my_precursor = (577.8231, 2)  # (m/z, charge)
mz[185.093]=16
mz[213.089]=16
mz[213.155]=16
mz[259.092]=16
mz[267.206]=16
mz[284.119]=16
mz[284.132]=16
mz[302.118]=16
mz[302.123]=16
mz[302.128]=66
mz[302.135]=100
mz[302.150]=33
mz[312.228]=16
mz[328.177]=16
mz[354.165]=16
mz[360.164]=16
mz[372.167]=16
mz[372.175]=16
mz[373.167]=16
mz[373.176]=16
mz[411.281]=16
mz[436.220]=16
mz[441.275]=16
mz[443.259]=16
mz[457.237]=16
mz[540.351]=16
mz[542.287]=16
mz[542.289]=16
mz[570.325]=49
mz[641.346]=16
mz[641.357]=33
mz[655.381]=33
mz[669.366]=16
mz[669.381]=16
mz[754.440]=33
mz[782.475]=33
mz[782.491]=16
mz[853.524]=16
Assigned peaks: y3 at 302.135; b7 at 782.475; y3-H2O at 284.119; b3 at 312.228; internal EEL-H2O at 354.165; internal EEL at 372.175; y4 at 373.176; internal LVVE at 441.275; b6 at 669.381
Best match: VLVVEELAPDA (prob. 0.90)
Theoretical neutral mass: 1153.6231 Da
Precursor mass error: +7.4 ppm
Neutral mass: 1153.632 Da

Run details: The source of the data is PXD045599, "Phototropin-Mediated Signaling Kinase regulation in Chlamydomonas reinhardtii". Source organism: Chlamydomonas reinhardtii. Proteolysis was carried out with trypsin. Spectra were acquired on TripleTOF 5600.